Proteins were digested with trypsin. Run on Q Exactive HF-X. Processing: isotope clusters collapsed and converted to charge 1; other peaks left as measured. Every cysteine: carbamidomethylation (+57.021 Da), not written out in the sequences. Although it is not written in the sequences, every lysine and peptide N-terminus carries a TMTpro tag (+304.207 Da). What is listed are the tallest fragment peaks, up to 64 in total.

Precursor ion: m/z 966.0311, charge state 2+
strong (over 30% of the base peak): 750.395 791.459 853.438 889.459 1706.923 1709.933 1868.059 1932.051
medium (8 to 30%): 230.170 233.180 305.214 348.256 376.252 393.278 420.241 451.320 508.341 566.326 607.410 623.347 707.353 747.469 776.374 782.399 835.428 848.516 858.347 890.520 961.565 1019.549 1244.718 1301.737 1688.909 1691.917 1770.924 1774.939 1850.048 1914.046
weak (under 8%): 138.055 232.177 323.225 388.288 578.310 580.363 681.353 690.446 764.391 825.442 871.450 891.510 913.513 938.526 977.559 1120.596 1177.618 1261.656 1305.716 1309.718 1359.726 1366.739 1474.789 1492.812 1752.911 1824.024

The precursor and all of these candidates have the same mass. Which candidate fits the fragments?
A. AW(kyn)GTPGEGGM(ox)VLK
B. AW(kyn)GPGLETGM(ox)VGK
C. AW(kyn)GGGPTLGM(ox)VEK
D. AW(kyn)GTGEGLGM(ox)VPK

Result: B, AW(kyn)GPGLETGM(ox)VGK. Matched ions (b and y): 4 for A, 9 for B, 5 for C and 4 for D.

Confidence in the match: fairly confident, 90%
Annotated peaks: 305.214 is intact tag | 348.256 is a1 | 376.252 is b1 | 451.320 is y1 | 508.341 is y2 | 566.326 is b2 | 607.410 is y3 | 623.347 is b3 | 690.446 is y4-64 | 747.469 is y5-64 | 848.516 is y6-64 | 977.559 is y7-64 | 1019.549 is b7 | 1120.596 is b8 | 1177.618 is b9 | 1244.718 is y10-64 | 1301.737 is y11-64 | 1359.726 is b11-64